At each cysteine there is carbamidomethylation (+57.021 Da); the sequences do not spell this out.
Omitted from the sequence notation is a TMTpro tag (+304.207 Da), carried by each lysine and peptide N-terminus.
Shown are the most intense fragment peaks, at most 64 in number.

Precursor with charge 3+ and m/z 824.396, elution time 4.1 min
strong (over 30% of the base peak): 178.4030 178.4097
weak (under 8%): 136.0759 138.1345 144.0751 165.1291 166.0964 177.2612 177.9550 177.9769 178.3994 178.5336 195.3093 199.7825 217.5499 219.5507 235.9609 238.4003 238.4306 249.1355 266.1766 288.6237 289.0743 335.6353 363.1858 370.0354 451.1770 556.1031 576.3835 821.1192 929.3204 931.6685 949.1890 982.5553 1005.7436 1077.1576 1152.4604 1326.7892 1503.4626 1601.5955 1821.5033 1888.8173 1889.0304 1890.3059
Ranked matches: unassigned

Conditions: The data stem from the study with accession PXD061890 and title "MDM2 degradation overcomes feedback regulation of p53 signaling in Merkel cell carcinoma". Species of origin: Homo sapiens. Peptides were generated by digestion with trypsin. Which instrument and fragmentation? Orbitrap Fusion Lumos and HCD.